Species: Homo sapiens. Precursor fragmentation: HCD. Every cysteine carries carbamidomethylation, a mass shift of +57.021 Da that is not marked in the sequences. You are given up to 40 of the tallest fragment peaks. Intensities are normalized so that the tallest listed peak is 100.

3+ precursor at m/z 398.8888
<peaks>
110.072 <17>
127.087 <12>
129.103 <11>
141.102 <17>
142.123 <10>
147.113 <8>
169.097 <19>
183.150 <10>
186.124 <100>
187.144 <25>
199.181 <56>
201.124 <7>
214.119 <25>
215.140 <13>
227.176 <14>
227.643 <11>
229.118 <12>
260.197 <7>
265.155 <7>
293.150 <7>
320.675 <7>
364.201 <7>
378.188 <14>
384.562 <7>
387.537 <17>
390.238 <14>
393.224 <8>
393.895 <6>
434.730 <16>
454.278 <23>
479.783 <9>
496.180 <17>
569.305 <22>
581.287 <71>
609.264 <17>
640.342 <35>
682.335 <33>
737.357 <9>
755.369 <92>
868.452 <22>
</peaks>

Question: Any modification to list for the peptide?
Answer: Nope.

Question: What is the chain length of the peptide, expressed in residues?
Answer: The peptide is 11 residues long.

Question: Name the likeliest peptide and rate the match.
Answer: NVLLDADGHIK
Chance of being right: 0.99

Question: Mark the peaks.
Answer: {"186.124": "a2", "755.369": "y7", "199.181": "internal LL-CO", "640.342": "y6", "214.119": "b2", "454.278": "y4", "868.452": "y8", "569.305": "y5", "110.072": "imm H", "434.730": "y8^2", "378.188": "y7^2", "227.176": "internal LL", "229.118": "internal LD", "227.643": "y4^2", "129.103": "y1-H2O", "737.357": "y7-H2O", "147.113": "y1", "260.197": "y2", "201.124": "internal LD-CO", "320.675": "y6^2"}